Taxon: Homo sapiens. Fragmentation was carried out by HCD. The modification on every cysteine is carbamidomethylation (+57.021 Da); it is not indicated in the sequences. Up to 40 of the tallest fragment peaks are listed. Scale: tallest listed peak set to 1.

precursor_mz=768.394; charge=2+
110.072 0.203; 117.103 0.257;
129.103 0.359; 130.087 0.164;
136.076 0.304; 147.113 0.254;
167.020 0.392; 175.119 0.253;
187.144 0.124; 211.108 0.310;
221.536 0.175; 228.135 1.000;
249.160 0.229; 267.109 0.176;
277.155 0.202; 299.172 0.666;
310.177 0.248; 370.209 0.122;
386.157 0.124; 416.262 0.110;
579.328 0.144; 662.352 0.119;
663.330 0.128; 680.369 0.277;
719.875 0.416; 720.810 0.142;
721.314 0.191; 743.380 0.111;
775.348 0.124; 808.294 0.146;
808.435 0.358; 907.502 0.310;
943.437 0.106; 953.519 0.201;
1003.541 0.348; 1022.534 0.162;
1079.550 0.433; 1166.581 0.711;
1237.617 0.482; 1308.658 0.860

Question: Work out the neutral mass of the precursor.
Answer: It is 1534.773 Da, since (m/z − 1.00728) × 2 gives that value.

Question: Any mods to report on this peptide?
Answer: None to report.

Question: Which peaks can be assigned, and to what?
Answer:
136.076	Imm-Y
175.119	y1
211.108	b2-NH3
228.135	b2
299.172	b3
370.209	b4
416.262	y3
579.328	y4
680.369	y5
808.435	y6
907.502	y7
1022.534	y8
1079.550	y9
1166.581	y10
1237.617	y11
1308.658	y12

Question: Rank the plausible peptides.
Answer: VQAASGDVQTYQIR
Chance of being right: 99%